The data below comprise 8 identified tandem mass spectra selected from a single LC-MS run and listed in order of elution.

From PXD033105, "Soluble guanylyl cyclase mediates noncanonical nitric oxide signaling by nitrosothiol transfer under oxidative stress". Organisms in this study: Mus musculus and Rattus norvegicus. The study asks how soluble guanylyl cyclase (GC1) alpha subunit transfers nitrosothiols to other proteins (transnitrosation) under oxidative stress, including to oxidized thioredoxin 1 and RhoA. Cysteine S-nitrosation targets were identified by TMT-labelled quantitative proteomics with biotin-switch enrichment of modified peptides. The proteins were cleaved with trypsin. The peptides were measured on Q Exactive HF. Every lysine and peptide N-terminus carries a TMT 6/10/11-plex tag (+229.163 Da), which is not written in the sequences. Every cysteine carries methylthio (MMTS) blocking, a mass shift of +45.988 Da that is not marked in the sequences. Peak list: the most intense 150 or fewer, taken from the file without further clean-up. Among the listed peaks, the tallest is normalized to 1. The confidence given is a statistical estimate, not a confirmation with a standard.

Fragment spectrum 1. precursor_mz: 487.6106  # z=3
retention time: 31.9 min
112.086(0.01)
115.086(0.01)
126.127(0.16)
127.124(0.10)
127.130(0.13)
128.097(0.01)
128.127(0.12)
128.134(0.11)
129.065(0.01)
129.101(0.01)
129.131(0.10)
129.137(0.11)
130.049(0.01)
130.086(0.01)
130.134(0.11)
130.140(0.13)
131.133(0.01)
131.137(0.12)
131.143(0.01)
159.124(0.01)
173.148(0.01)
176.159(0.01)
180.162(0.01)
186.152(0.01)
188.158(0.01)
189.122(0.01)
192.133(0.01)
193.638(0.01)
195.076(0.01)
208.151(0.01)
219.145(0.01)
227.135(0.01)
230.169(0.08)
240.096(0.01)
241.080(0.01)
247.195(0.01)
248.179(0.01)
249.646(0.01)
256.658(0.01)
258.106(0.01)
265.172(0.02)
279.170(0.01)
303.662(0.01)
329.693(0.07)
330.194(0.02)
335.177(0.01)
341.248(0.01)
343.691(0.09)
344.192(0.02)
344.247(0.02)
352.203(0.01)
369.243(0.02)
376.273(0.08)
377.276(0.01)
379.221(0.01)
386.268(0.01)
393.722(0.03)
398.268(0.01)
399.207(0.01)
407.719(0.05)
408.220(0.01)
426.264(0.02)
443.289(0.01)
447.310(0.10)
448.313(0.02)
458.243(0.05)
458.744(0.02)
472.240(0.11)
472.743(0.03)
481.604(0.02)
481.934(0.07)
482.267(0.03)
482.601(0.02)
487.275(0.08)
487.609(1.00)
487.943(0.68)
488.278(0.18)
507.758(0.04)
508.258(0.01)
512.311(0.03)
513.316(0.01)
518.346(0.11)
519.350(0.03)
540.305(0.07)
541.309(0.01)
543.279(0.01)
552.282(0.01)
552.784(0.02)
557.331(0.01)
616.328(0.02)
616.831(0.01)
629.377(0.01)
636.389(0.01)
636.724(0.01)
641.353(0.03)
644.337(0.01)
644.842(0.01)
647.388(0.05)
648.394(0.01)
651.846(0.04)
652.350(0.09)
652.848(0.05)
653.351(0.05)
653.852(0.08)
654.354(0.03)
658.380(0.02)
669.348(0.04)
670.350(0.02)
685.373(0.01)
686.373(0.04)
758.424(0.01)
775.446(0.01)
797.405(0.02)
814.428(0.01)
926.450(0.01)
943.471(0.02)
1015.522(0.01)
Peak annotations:
376.273 → y1 +K
447.310 → y2 +A
518.346 → y3 +A
647.388 → y4 +E
775.446 → y5 +Q
386.268 → b1 +R
193.638 → b1++
443.289 → b2 +G
557.331 → b3 +N
279.170 → b3++
686.373 → b4 +E
343.691 → b4++
814.428 → b5 +Q
407.719 → b5++
943.471 → b6 +E
472.240 → b6++
507.758 → b7++ +A
543.279 → b8++ +A
629.377 → y4-H2O
758.424 → y5-NH3
379.221 → y5-H2O++
426.264 → b2-NH3
540.305 → b3-NH3
669.348 → b4-NH3
335.177 → b4-NH3++
797.405 → b5-NH3
399.207 → b5-NH3++
926.450 → b6-NH3
658.380 → a4
481.604 → precursor-H2O+++
481.934 → precursor-NH3+++
487.609 → precursor+++
240.096 → int EQ-H2O
258.106 → int EQ
112.086 → immonium R-NH3
230.169 → whole tag
126.127 → reporter
127.124 → reporter
127.130 → reporter
128.127 → reporter
128.134 → reporter
129.131 → reporter
129.137 → reporter
130.134 → reporter
130.140 → reporter
131.133 → reporter
131.137 → reporter
131.143 → reporter
344.192 → b4++ M+1
377.276 → y1 M+1
408.220 → b5++ M+1
448.313 → y2 M+1
472.743 → b6++ M+1
482.267 → precursor-NH3+++ M+1
482.601 → precursor-NH3+++ M+2
487.943 → precursor+++ M+1
488.278 → precursor+++ M+2
508.258 → b7++ M+1
519.350 → y3 M+1
541.309 → b3-NH3 M+1
648.394 → y4 M+1
670.350 → b4-NH3 M+1
Ranked matches: {"RGNEQEAAK": 0.99}
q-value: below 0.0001 | Precursor neutral mass: 1459.810 Da

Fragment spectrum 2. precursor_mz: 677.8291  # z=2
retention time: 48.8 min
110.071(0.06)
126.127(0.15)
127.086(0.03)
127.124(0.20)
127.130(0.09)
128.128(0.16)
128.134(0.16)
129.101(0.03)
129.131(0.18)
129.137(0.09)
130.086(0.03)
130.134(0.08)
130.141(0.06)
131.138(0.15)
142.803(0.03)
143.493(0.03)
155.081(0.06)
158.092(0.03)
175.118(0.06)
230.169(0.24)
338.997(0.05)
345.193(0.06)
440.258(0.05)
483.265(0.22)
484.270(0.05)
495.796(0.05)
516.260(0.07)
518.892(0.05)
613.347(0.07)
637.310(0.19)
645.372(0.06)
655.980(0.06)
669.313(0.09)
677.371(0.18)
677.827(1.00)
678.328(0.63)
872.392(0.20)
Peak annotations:
175.118 → y1 +R
483.265 → y5
345.193 → b1 +D
516.260 → b3 +GN
872.392 → b7
158.092 → y1-NH3
669.313 → precursor-NH3++
677.827 → precursor++
127.086 → int PG-CO
155.081 → int PG
230.169 → whole tag
126.127 → reporter
127.124 → reporter
127.130 → reporter
128.128 → reporter
128.134 → reporter
129.131 → reporter
129.137 → reporter
130.134 → reporter
130.141 → reporter
131.138 → reporter
484.270 → y5 M+1
678.328 → precursor++ M+1
Ranked matches: {"DGNPGSDGPPGR": 0.90}
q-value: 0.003 | Precursor neutral mass: 1353.644 Da

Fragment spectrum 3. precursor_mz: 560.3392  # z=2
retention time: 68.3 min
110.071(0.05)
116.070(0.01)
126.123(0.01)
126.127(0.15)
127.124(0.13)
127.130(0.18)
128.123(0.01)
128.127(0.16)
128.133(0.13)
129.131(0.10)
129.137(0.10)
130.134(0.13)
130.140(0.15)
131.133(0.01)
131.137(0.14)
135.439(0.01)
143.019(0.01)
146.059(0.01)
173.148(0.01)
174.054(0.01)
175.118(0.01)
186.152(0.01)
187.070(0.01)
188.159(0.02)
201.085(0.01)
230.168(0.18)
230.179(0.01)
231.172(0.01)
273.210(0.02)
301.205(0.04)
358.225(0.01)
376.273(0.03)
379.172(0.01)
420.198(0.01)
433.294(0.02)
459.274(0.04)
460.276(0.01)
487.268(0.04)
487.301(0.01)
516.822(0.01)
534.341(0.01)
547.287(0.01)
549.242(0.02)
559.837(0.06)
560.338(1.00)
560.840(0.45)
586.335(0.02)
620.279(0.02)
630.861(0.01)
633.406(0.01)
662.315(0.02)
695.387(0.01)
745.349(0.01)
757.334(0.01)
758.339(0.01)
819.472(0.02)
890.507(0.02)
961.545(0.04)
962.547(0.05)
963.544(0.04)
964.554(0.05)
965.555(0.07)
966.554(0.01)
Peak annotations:
376.273 → y1 +K
433.294 → y2 +G
534.341 → y3 +T
633.406 → y4 +V
819.472 → y6 +GE
301.205 → b1 +A
358.225 → b2 +G
487.268 → b3 +E
586.335 → b4 +V
273.210 → a1
459.274 → a3
560.338 → precursor++
230.168 → whole tag
126.123 → reporter
126.127 → reporter
127.124 → reporter
127.130 → reporter
128.123 → reporter
128.127 → reporter
128.133 → reporter
129.131 → reporter
129.137 → reporter
130.134 → reporter
130.140 → reporter
131.133 → reporter
131.137 → reporter
231.172 → whole tag M+1
460.276 → a3 M+1
560.840 → precursor++ M+1
Ranked matches: {"AGEVTGK": 0.99}
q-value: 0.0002 | Organism: Rattus norvegicus | Precursor neutral mass: 1118.664 Da

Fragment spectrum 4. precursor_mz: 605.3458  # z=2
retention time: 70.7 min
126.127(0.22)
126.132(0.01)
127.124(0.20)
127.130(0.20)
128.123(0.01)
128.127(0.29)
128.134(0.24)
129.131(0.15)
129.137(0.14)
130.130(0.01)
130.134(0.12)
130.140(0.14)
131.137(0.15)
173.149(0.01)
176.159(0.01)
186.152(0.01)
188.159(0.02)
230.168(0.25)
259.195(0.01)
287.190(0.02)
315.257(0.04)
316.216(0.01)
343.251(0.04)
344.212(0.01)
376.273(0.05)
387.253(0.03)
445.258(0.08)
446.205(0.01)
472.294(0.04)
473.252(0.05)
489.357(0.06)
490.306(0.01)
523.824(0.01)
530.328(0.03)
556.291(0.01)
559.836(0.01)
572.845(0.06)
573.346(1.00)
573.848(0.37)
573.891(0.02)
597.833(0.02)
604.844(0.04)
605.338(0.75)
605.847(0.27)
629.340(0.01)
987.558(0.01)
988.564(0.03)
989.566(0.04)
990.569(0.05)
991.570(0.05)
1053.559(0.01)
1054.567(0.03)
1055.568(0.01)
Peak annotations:
376.273 → y1 +K
489.357 → y2 +L
287.190 → b1 +G
344.212 → b2 +G
473.252 → b3 +E
556.291 → b4-CH4SO
259.195 → a1
316.216 → a2
445.258 → a3
573.346 → precursor-CH4SO++
230.168 → whole tag
126.127 → reporter
126.132 → reporter
127.124 → reporter
127.130 → reporter
128.123 → reporter
128.127 → reporter
128.134 → reporter
129.131 → reporter
129.137 → reporter
130.130 → reporter
130.134 → reporter
130.140 → reporter
131.137 → reporter
573.848 → precursor-CH4SO++ M+1
Ranked matches: {"GGEM(+15.99)TLK": 0.90}
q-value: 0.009 | Organism: Rattus norvegicus | Precursor neutral mass: 1208.677 Da

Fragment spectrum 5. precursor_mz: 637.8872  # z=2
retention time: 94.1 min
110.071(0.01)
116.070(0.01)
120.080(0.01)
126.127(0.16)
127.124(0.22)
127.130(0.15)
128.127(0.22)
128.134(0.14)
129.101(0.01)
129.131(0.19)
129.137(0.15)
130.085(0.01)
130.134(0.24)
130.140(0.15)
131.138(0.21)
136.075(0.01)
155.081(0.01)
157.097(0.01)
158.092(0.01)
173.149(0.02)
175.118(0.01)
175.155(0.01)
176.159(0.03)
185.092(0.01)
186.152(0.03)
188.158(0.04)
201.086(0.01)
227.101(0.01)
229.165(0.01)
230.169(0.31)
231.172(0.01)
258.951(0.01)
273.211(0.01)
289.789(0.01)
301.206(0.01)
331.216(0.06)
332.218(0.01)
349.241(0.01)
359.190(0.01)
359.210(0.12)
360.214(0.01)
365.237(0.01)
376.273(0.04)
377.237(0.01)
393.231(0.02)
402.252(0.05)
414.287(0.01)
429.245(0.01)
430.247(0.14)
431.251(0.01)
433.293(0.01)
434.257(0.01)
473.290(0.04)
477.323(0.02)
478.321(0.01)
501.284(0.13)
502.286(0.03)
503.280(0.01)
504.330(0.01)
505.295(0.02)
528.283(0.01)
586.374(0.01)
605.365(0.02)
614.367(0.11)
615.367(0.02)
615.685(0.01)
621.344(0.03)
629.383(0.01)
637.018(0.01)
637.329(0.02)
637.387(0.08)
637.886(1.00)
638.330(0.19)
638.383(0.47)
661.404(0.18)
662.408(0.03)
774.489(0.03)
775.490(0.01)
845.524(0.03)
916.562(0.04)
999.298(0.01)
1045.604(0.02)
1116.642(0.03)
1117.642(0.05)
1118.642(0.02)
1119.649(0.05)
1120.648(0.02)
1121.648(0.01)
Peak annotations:
376.273 → y1 +K
477.323 → y2 +T
661.404 → y4 +PS
774.489 → y5 +L
845.524 → y6 +A
916.562 → y7 +A
359.210 → b1 +E
430.247 → b2 +A
501.284 → b3 +A
614.367 → b4 +L
331.216 → a1
402.252 → a2
473.290 → a3
586.374 → a4
637.886 → precursor++
157.097 → int PS-CO
185.092 → int PS
230.169 → whole tag
126.127 → reporter
127.124 → reporter
127.130 → reporter
128.127 → reporter
128.134 → reporter
129.131 → reporter
129.137 → reporter
130.134 → reporter
130.140 → reporter
131.138 → reporter
231.172 → whole tag M+1
332.218 → a1 M+1
360.214 → b1 M+1
431.251 → b2 M+1
502.286 → b3 M+1
615.367 → b4 M+1
638.383 → precursor++ M+1
662.408 → y4 M+1
775.490 → y5 M+1
Ranked matches: {"EAALPSTK": 0.99}
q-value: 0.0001 | Precursor neutral mass: 1273.760 Da

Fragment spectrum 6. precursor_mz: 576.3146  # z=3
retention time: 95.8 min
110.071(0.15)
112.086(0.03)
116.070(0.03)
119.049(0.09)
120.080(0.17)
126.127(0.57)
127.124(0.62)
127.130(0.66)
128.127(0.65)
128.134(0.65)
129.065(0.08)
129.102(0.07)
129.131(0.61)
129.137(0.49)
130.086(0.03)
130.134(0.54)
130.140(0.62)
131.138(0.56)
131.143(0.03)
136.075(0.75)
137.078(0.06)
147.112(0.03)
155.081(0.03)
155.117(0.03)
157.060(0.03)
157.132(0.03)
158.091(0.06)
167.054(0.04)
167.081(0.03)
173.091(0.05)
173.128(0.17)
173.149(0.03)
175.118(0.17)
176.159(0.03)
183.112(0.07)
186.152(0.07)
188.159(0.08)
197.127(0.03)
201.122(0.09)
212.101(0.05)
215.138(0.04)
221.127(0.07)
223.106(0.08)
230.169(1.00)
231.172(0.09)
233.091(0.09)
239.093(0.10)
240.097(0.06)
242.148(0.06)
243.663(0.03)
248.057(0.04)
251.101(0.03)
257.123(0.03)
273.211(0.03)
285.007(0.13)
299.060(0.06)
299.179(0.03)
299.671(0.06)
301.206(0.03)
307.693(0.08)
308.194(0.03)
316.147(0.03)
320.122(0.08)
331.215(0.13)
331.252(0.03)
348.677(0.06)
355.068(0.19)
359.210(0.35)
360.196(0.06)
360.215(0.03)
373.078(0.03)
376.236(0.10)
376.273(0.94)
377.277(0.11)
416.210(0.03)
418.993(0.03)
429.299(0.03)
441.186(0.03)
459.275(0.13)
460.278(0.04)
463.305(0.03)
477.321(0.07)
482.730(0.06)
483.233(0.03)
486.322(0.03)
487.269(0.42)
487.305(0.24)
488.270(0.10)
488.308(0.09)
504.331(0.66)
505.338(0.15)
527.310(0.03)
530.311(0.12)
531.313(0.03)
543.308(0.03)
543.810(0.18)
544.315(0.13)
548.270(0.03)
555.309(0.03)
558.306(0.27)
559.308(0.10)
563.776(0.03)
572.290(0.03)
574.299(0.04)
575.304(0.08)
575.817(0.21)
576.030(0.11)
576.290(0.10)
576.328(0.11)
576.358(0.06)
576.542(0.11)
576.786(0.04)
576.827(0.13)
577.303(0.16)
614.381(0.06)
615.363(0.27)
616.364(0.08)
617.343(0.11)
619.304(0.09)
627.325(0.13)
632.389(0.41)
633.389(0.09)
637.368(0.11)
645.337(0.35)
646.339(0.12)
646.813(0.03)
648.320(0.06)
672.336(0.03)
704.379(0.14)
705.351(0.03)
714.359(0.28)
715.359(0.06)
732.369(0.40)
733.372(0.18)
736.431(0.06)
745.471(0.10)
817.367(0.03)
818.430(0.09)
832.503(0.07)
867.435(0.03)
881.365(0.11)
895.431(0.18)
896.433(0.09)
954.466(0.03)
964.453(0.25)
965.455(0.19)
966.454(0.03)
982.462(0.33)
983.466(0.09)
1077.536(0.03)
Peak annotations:
376.273 → y1 +K
504.331 → y2 +Q
632.389 → y3 +Q
745.471 → y4 +L
832.503 → y5 +S
359.210 → b1 +E
487.269 → b2 +Q
558.306 → b3 +A
645.337 → b4 +S
732.369 → b5 +S
895.431 → b6 +Y
982.462 → b7 +S
486.322 → y2-H2O
487.305 → y2-NH3
614.381 → y3-H2O
615.363 → y3-NH3
627.325 → b4-H2O
714.359 → b5-H2O
964.453 → b7-H2O
1077.536 → b8-H2O
331.215 → a1
459.275 → a2
530.311 → a3
617.343 → a4
867.435 → a6
954.466 → a7
173.128 → int SL-CO
183.112 → int SL-H2O
201.122 → int SL
223.106 → int SY-CO
233.091 → int SY-H2O
242.148 → int LQ
251.101 → int SY
257.123 → int QQ
136.075 → immonium Y
230.169 → whole tag
126.127 → reporter
127.124 → reporter
127.130 → reporter
128.127 → reporter
128.134 → reporter
129.131 → reporter
129.137 → reporter
130.134 → reporter
130.140 → reporter
131.138 → reporter
131.143 → reporter
137.078 → immonium Y M+1
231.172 → whole tag M+1
360.215 → b1 M+1
377.277 → y1 M+1
460.278 → a2 M+1
488.270 → b2 M+1
488.308 → y2-NH3 M+1
505.338 → y2 M+1
531.313 → a3 M+1
559.308 → b3 M+1
616.364 → y3-NH3 M+1
633.389 → y3 M+1
646.339 → b4 M+1
715.359 → b5-H2O M+1
733.372 → b5 M+1
896.433 → b6 M+1
965.455 → b7-H2O M+1
966.454 → b7-H2O M+2
983.466 → b7 M+1
Ranked matches: {"EQASSYSLQQK": 0.99}
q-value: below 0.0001 | Precursor neutral mass: 1725.922 Da
Looks chimeric with: GM(+15.99)GGAM(+15.99)DLVSSSK/3 at m/z 577.30, with y2 463.305, b4 548.270, b5 619.304, y4 637.368, y5 736.431, b7 881.365

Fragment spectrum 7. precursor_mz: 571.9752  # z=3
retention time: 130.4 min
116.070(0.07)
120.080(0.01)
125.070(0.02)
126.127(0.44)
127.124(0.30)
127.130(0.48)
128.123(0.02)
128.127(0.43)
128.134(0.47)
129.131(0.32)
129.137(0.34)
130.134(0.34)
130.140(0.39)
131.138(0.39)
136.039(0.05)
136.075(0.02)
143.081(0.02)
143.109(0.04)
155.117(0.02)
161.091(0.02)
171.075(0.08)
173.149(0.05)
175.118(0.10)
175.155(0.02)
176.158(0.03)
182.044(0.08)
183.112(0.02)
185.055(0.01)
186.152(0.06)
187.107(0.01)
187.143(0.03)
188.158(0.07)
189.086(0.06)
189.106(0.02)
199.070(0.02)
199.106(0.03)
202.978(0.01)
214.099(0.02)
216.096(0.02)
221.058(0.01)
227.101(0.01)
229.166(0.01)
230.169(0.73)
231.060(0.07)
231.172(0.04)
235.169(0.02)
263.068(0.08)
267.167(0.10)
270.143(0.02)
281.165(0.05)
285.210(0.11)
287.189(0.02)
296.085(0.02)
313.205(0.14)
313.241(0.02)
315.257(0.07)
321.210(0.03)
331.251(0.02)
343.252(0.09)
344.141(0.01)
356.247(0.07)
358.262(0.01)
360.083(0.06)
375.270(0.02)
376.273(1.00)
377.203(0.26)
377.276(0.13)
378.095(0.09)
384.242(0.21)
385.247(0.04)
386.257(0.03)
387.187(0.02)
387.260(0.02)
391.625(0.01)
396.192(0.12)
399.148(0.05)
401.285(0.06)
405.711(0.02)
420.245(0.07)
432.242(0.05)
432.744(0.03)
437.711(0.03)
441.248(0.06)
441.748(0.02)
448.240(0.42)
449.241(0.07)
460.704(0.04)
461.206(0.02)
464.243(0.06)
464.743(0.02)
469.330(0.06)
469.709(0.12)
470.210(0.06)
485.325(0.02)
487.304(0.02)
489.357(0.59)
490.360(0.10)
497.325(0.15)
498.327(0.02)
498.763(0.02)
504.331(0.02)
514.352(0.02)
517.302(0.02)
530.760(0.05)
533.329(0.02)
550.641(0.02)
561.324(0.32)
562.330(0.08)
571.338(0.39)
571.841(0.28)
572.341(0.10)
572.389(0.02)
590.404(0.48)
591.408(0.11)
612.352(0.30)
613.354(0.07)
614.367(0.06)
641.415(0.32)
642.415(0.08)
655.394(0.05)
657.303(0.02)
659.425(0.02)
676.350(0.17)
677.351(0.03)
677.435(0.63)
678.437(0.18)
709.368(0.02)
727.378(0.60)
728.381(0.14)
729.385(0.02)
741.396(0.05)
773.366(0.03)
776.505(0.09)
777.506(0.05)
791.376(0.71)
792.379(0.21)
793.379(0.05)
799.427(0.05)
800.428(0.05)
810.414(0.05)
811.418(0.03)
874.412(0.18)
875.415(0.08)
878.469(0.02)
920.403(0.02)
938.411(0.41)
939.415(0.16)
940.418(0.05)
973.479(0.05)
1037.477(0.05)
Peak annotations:
376.273 → y1 +K
489.357 → y2 +L
590.404 → y3 +T
677.435 → y4 +S
776.505 → y5 +V
377.203 → b1 +M(+15.99)
448.240 → b2 +A
561.324 → b3 +L
676.350 → b4 +D
791.376 → b5 +D
938.411 → b6 +M(+15.99)
1037.477 → b7 +V
358.262 → y1-H2O
572.389 → y3-H2O
287.189 → y3-NH3++
659.425 → y4-H2O
384.242 → b2-CH4SO
497.325 → b3-CH4SO
612.352 → b4-CH4SO
727.378 → b5-CH4SO
773.366 → b5-H2O
874.412 → b6-CH4SO
920.403 → b6-H2O
973.479 → b7-CH4SO
420.245 → a2
533.329 → a3
550.641 → precursor-CH4SO+++
161.091 → int ST-CO
171.075 → int ST-H2O
187.107 → int VS
189.086 → int ST
231.060 → int DD
263.068 → int DM(+15.99)
344.141 → int LDD
378.095 → int DDM(+15.99)
230.169 → whole tag
126.127 → reporter
127.124 → reporter
127.130 → reporter
128.123 → reporter
128.127 → reporter
128.134 → reporter
129.131 → reporter
129.137 → reporter
130.134 → reporter
130.140 → reporter
131.138 → reporter
231.172 → whole tag M+1
377.276 → y1 M+1
385.247 → b2-CH4SO M+1
449.241 → b2 M+1
490.360 → y2 M+1
498.327 → b3-CH4SO M+1
562.330 → b3 M+1
591.408 → y3 M+1
613.354 → b4-CH4SO M+1
677.351 → b4 M+1
678.437 → y4 M+1
728.381 → b5-CH4SO M+1
729.385 → b5-CH4SO M+2
777.506 → y5 M+1
792.379 → b5 M+1
793.379 → b5 M+2
875.415 → b6-CH4SO M+1
939.415 → b6 M+1
940.418 → b6 M+2
Ranked matches: {"M(+15.99)ALDDM(+15.99)VSTLK": 0.99}
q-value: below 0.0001 | Organism: Rattus norvegicus | Precursor neutral mass: 1712.904 Da

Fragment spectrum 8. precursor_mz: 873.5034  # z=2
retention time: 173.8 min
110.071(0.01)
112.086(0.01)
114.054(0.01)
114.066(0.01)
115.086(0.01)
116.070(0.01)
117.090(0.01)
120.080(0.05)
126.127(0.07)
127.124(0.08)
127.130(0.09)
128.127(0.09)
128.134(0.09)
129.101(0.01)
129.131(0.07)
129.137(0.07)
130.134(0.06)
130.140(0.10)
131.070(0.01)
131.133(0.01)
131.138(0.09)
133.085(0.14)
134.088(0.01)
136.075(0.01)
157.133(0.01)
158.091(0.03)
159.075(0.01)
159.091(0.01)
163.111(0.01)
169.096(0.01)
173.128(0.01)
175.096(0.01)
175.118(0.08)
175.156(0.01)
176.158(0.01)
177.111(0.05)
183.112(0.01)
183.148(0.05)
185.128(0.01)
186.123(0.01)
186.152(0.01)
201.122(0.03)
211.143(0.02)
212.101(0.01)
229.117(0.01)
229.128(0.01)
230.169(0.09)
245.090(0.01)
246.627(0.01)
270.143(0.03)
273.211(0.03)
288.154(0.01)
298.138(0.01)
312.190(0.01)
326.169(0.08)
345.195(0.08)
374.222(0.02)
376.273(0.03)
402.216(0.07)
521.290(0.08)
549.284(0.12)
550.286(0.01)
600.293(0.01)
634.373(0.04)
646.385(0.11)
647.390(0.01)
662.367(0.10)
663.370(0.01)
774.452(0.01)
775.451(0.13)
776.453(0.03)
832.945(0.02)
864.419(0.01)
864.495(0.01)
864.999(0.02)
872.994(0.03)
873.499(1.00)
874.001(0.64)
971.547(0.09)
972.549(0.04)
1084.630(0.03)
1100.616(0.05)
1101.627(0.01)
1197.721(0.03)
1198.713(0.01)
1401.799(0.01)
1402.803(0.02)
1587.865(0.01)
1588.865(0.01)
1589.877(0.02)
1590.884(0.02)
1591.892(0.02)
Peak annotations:
175.118 → y1 +R
646.385 → y6
971.547 → y9 +PID
1084.630 → y10 +L
1197.721 → y11 +L
1401.799 → y13 +GF
345.195 → b1 +D
402.216 → b2 +G
549.284 → b3 +F
662.367 → b4 +L
775.451 → b5 +L
1100.616 → b8 +PID
158.091 → y1-NH3
229.128 → y2-NH3
374.222 → a2
521.290 → a3
634.373 → a4
864.495 → precursor-H2O++
873.499 → precursor++
157.133 → int LA-CO
173.128 → int LS-CO
183.112 → int LS-H2O
183.148 → int LP-CO
185.128 → int LA
201.122 → int LS
211.143 → int LP
229.117 → int ID
270.143 → int LSS-H2O
288.154 → int LSS
326.169 → int PID
112.086 → immonium R-NH3
120.080 → immonium F
230.169 → whole tag
126.127 → reporter
127.124 → reporter
127.130 → reporter
128.127 → reporter
128.134 → reporter
129.131 → reporter
129.137 → reporter
130.134 → reporter
130.140 → reporter
131.133 → reporter
131.138 → reporter
550.286 → b3 M+1
647.390 → y6 M+1
663.370 → b4 M+1
776.453 → b5 M+1
864.999 → precursor-H2O++ M+1
874.001 → precursor++ M+1
972.549 → y9 M+1
1101.627 → b8 M+1
Ranked matches: {"DGFLLPIDLSSLAR": 0.99}
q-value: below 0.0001 | Organism: Rattus norvegicus | Precursor neutral mass: 1744.992 Da